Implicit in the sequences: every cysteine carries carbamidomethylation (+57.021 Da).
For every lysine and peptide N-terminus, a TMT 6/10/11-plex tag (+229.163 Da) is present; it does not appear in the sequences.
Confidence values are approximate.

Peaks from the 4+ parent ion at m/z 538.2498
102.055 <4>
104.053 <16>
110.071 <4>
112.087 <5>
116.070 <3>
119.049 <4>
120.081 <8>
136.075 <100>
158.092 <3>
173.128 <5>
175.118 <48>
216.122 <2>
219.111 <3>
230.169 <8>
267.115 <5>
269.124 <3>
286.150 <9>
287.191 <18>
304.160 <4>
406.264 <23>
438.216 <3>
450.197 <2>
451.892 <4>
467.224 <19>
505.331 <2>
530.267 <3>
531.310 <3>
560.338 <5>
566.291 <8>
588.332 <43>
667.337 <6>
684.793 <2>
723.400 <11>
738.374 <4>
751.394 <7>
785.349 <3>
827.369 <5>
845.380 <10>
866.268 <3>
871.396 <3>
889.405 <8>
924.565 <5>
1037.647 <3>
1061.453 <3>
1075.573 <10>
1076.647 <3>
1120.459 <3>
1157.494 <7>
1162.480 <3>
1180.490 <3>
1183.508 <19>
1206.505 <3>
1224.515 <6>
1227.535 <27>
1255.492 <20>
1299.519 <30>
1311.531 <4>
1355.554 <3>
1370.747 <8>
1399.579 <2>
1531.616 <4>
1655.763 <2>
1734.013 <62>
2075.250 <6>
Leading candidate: GFPGYMYTDLATVYER and a calcium ion in place of two protons (+37.947 Da), position not fixed by the fragments, probability 0.90
Organism: Nematostella vectensis
Precursor neutral mass: 2148.970 Da
Assignments:
immonium Y: 136.075
y1: 175.118
b4: 588.332
b9: 1299.519
a2: 406.264
y3: 467.224
b1: 287.191
immonium M: 104.053
a5: 723.400
y2-H2O: 286.150
y4: 566.291
immonium F: 120.081
tag ion: 230.169
b5: 751.394
y5: 667.337
a4: 560.338
immonium R-NH3: 112.087
immonium E: 102.055
y2: 304.160
y6: 738.374
y1-NH3: 158.092
b3: 531.310
y3-NH3: 450.197
y11: 1399.579

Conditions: The sample was taken from Nematostella vectensis. The sample: material: decellularized mesoglea (extracellular matrix). Protease: trypsin. Measurements were performed with Q Exactive as the instrument.